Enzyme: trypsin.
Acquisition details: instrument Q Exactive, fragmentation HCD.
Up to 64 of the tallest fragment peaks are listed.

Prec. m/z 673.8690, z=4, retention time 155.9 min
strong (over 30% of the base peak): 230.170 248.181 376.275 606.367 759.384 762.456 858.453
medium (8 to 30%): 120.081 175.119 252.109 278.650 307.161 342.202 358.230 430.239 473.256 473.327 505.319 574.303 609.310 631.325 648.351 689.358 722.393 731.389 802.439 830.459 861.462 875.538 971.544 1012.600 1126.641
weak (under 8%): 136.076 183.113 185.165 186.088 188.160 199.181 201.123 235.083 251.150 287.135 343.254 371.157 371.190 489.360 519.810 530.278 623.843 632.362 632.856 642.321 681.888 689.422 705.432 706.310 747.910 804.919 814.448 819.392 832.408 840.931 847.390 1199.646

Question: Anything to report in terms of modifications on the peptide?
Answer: Yes, the peptide is modified: a TMT 6/10/11-plex tag on the N-terminus and a TMT 6/10/11-plex tag on K20.

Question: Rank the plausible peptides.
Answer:
1. [+229.1629]-QDTGQVLLDMVHNHLGVTEK[+229.1629], 99%

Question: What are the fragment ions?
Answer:
  376.275 y1 +K[+229.1629]
  505.319 y2 +E
  606.367 y3 +T
  705.432 y4 +V
  762.456 y5 +G
  875.538 y6 +L
  1012.600 y7 +H
  1126.641 y8 +N
  681.888 y10++ +VH
  804.919 y12++ +DM
  861.462 y13++ +L
  358.230 b1 +[+229.1629]-Q
  473.256 b2 +D
  574.303 b3 +T
  631.325 b4 +G
  759.384 b5 +Q
  858.453 b6 +V
  971.544 b7 +L
  1199.646 b9 +LD
  840.931 b13++
  623.843 y9-NH3++
  731.389 a5
  830.459 a6
  183.113 VT-H2O internal
  186.088 GQ internal
  201.123 VT internal
  251.150 HL internal
  252.109 HN internal
  287.135 TGQ internal
  342.202 LLD internal
  230.170 tag ion

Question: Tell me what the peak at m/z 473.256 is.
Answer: The ion at m/z 473.256 is b2, corresponding to the first 2 residues (QD), charge 1+.

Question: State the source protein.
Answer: Tyrosine-protein phosphatase non-receptor type 3 (PTPN3, P26045), residues 48 to 67.